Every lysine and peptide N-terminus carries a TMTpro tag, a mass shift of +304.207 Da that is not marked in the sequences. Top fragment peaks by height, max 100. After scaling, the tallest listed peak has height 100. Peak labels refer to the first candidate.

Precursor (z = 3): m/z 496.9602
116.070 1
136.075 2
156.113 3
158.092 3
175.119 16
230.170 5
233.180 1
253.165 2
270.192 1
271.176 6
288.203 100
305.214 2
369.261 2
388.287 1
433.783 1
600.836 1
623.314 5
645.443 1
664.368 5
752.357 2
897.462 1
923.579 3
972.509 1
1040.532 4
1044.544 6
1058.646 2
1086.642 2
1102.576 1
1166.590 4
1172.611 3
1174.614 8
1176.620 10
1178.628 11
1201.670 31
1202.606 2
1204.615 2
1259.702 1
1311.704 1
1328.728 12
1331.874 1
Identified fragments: y1 +R 175.119 | y2 +L 288.203 | y5 +GYD 623.314 | y6 +E 752.357 | b1²⁺ +K 369.261 | b2²⁺ +E 433.783 | b3 +G 923.579 | b4 +Y 1086.642 | b5 +D 1201.670 | y1-NH3 158.092 | y2-H2O 270.192 | y2-NH3 271.176 | a4 1058.646 | imm. Y 136.075 | intact tag 305.214
Best hit: KEGYDLR (confident, 99%)
PTMs: only the fixed ones | Error: -0.4 ppm | Intensity explained: 66% | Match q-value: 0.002 | Taxon: Mus musculus | Residues the ladder does not order: none

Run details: Species sampled: Mus musculus. Recorded for this sample: strain: C57BL/6J; genotype: wild type; mixed in run: ages 6, 15, 24 and 30 months. Peptides were generated by digestion with trypsin. The data come from Orbitrap Fusion Lumos.